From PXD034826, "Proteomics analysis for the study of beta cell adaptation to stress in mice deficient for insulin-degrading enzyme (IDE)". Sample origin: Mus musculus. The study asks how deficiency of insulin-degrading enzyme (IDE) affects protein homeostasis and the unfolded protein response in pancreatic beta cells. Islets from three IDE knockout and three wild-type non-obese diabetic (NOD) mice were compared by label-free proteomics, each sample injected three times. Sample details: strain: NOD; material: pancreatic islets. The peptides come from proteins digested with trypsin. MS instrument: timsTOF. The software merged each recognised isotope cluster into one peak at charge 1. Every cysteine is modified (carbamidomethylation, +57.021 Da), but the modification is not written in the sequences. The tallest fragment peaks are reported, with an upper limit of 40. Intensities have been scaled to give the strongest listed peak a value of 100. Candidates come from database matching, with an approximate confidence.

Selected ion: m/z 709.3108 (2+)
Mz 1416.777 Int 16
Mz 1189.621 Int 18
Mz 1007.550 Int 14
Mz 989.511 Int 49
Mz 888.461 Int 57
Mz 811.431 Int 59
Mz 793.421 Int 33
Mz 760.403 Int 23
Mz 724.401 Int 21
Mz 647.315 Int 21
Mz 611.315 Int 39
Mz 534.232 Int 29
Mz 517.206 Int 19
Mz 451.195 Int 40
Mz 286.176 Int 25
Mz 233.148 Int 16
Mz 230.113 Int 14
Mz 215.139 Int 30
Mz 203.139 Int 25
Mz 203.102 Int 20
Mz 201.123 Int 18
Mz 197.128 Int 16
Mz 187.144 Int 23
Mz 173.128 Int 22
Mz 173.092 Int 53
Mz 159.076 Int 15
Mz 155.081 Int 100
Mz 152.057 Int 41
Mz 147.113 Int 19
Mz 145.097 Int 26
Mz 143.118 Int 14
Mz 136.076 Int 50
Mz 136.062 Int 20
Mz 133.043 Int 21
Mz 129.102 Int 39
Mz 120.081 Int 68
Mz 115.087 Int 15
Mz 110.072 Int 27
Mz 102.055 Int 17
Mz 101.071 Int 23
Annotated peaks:
y2 +LA 203.139
b2 +TA 173.092
b3 +L 286.176
b2-18 155.081
a2 145.097
imm E 102.055
imm C(cam) 133.043
imm Y 136.076
Ranked matches: {"TALYDESCSSTLA": "toss-up"}
Precursor neutral mass: 1416.607 Da